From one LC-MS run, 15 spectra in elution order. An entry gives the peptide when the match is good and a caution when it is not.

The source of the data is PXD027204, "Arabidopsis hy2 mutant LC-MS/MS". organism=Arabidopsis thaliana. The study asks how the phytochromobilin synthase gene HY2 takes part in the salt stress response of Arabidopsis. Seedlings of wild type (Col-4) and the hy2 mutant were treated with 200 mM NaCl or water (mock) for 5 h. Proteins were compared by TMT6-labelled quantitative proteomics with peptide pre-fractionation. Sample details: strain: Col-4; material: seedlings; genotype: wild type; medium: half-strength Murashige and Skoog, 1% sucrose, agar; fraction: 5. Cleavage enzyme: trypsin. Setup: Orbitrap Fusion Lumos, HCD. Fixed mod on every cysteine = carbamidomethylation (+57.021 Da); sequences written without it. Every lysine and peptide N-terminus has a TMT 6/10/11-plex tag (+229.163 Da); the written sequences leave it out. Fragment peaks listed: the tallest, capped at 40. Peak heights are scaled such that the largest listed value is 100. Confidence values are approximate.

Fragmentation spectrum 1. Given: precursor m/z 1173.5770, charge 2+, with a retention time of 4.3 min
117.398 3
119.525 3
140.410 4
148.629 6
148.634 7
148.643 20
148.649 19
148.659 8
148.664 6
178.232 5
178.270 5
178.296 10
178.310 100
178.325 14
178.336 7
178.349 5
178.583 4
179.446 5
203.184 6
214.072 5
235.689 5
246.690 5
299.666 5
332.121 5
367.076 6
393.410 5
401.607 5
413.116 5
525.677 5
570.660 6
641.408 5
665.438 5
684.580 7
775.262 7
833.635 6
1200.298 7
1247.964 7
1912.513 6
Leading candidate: no confident match

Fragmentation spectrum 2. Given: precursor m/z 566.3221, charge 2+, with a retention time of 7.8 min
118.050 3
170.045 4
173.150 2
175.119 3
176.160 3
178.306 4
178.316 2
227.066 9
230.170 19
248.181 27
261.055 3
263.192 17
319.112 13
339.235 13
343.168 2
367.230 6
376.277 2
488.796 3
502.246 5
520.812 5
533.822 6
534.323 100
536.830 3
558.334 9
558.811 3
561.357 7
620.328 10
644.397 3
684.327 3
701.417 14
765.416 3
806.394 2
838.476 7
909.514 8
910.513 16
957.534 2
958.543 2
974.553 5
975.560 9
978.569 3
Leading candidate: HGM[Oxidation]GGAK
Certainty: 0.65
Fragment assignments: 230.170 [tag ion] | 339.235 [a1] | 343.168 [b5(2+)] | 367.230 [b1] | 376.277 [y1] | 534.323 [p-64(2+)] | 561.357 [y4] | 644.397 [y5-64] | 701.417 [y6-64] | 765.416 [y6]

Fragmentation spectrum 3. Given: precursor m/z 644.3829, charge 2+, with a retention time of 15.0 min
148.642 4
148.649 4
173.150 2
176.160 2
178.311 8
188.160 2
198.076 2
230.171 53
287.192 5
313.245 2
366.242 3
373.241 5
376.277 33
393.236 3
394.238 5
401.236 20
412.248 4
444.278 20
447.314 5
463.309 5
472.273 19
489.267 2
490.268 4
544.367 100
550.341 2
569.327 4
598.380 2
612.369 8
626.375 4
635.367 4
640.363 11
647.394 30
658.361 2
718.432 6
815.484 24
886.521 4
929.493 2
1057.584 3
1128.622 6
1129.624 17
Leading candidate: no reliable match
Several fragments fit a peptide of similar m/z: GNAPAPSSK (2+, m/z 643.88): 376.277 [y1] | 401.236 [b2] | 463.309 [y2] | 472.273 [b3] | 550.341 [y3] | 569.327 [b4] | 640.363 [b5] | 647.394 [y4] | 718.432 [y5] | 815.484 [y6] | 886.521 [y7]

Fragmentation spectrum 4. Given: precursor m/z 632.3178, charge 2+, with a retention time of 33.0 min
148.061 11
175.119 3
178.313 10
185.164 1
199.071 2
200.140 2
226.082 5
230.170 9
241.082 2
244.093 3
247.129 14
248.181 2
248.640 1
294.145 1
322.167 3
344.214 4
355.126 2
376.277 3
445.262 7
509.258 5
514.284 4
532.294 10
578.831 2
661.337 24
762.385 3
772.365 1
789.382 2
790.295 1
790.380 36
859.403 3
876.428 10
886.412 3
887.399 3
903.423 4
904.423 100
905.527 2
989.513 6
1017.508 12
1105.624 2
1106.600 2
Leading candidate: NTSEENIVE
Certainty: 0.99
Elemental formula: C49[13C]4H87N12[15N]O22 | Mass error: +1.4 ppm
Fragment assignments: 148.061 [y1] | 226.082 [EN-18 internal] | 230.170 [tag ion] | 244.093 [EN internal] | 247.129 [y2] | 344.214 [b1] | 445.262 [b2] | 514.284 [b3-18] | 532.294 [b3] | 661.337 [b4] | 762.385 [a5] | 772.365 [b5-18] | 790.380 [b5] | 876.428 [a6] | 886.412 [b6-18] | 887.399 [b6-17] | 904.423 [b6] | 989.513 [a7] | 1017.508 [b7]

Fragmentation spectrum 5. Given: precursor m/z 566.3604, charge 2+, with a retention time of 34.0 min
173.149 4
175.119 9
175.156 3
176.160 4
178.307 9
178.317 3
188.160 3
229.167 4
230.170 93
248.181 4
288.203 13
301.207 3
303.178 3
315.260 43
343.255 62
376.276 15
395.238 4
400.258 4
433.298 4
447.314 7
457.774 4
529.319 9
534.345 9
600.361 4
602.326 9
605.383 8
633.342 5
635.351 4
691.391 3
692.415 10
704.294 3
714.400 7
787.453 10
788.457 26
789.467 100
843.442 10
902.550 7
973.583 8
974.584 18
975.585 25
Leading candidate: LPSASAK
Certainty: 0.95
Elemental formula: C45[13C]8H92N10[15N]2O14 | Mass error: -0.2 ppm
Fragment assignments: 230.170 [tag ion] | 315.260 [a1] | 343.255 [b1] | 376.276 [y1] | 395.238 [y6(2+)] | 447.314 [y2] | 534.345 [y3] | 605.383 [y4] | 692.415 [y5] | 789.467 [y6]

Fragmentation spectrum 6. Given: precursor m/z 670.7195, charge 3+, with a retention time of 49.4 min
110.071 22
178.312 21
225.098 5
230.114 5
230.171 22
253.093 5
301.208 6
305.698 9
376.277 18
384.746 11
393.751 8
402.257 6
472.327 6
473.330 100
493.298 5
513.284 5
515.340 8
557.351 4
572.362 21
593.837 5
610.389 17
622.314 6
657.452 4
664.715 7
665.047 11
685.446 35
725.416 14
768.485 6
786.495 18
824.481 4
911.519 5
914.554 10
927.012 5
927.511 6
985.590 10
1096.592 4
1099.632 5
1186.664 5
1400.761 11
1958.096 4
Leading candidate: no confident match

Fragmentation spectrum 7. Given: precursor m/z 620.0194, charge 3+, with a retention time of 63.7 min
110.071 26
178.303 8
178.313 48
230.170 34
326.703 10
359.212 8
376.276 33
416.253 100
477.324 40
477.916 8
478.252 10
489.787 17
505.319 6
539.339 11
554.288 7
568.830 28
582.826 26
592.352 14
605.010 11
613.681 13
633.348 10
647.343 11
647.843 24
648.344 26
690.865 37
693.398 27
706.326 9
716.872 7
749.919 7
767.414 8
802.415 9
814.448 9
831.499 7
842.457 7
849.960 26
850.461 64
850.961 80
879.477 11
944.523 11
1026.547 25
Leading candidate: unidentified
Several fragments fit a peptide of similar m/z: EKDFWTDTK (3+, m/z 619.68): 376.276 [y1] | 477.324 [y2] | 592.352 [y3] | 693.398 [y4] | 831.499 [b3] | 879.477 [y5] | 1026.547 [y6]

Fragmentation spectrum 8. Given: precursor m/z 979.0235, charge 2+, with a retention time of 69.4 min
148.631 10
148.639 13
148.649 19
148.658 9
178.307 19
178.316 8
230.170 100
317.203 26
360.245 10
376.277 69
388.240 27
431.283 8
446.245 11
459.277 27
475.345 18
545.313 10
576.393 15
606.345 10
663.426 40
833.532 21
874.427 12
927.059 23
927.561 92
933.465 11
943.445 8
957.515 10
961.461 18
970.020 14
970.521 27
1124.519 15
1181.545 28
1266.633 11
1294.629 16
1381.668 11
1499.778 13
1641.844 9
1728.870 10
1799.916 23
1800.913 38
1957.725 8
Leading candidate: unknown

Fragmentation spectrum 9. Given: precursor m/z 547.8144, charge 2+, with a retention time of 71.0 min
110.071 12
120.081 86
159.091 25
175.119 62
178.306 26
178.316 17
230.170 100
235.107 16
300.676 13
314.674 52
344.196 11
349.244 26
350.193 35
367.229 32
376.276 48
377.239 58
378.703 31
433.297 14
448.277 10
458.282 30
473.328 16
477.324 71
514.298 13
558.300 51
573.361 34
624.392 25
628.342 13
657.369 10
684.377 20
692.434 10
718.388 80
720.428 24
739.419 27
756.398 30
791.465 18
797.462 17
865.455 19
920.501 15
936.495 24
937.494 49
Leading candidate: FPVFAER
Certainty: 0.55
Fragment assignments: 120.081 [immonium F] | 175.119 [y1] | 230.170 [tag ion] | 344.196 [PVF internal] | 349.244 [a1] | 377.239 [b1] | 573.361 [b3] | 692.434 [a4] | 718.388 [y6] | 720.428 [b4] | 791.465 [b5] | 920.501 [b6]

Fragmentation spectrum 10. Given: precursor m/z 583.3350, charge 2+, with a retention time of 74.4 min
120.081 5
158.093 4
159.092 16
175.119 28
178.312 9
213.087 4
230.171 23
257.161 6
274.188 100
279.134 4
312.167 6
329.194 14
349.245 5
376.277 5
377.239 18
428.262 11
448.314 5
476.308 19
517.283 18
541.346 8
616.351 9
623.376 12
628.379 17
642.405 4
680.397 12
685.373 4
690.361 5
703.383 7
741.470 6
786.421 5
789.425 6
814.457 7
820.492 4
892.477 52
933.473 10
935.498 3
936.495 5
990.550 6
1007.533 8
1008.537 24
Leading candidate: FVFGPDVR
Certainty: 0.90
Elemental formula: C53[13C]4H85N12[15N]O13 | Mass error: +5.2 ppm
Fragment assignments: 120.081 [immonium F] | 158.093 [y1-17] | 175.119 [y1] | 213.087 [PD internal] | 230.171 [tag ion] | 257.161 [y2-17] | 274.188 [y2] | 349.245 [a1] | 377.239 [b1] | 448.314 [a2] | 476.308 [b2] | 623.376 [b3] | 680.397 [b4] | 690.361 [y6] | 789.425 [y7] | 892.477 [b6]
Another precursor seems to contribute: SAEVSTEWSIVPGR (3+, m/z 582.98): 329.194 [y3] | 428.262 [y4] | 517.283 [b3] | 541.346 [y5] | 616.351 [b4] | 628.379 [y6] | 703.383 [b5] | 814.457 [y7] | 933.473 [b7]

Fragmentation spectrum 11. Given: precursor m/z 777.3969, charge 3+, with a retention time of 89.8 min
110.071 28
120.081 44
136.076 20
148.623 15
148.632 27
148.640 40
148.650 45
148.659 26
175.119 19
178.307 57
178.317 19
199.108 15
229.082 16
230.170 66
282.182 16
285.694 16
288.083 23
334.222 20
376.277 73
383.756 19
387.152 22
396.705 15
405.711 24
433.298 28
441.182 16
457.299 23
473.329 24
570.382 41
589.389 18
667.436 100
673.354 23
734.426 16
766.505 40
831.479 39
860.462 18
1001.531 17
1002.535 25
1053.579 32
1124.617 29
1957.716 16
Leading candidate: no confident match

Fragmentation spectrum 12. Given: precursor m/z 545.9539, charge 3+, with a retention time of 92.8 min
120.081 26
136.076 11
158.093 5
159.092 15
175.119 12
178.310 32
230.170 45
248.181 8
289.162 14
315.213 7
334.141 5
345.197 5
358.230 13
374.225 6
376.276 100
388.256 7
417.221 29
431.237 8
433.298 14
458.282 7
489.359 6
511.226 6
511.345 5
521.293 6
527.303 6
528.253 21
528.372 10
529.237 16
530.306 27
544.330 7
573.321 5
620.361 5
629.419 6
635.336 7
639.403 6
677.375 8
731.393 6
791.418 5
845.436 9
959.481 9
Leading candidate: DLSWNNFLGNAR
Certainty: 0.99
Elemental formula: C70[13C]4H111N20[15N]O21 | Mass error: +1.9 ppm
Fragment assignments: 120.081 [immonium F] | 158.093 [y1-17] | 159.092 [immonium W] | 175.119 [y1] | 230.170 [tag ion] | 345.197 [b1] | 417.221 [y4] | 458.282 [b2] | 527.303 [b3-18] | 530.306 [y5] | 677.375 [y6] | 731.393 [b4] | 791.418 [y7] | 845.436 [b5] | 959.481 [b6]

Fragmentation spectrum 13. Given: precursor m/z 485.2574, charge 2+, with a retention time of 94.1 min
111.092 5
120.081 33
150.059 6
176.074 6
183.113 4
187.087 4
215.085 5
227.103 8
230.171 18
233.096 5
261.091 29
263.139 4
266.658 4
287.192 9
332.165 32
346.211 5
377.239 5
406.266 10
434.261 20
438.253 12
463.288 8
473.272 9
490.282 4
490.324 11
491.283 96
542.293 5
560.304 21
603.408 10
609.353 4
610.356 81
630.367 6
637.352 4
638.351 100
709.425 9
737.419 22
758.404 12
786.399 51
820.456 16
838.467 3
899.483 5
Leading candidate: no peptide assigned

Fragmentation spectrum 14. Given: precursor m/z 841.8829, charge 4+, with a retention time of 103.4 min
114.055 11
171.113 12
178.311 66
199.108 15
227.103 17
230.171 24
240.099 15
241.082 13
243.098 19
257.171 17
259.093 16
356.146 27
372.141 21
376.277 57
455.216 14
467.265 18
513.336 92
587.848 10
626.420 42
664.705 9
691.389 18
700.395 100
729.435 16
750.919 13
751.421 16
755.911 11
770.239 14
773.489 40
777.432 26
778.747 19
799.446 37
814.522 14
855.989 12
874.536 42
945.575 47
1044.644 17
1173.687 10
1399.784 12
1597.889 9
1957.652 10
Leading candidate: not identified

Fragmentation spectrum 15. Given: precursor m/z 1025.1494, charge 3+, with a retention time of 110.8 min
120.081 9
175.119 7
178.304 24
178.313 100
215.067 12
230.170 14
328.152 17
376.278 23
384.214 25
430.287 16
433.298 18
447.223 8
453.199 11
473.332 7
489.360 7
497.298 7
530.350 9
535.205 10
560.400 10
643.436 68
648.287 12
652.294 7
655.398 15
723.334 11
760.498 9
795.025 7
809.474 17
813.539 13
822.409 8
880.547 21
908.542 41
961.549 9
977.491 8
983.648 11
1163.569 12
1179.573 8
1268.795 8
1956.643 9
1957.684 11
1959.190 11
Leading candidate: no peptide assigned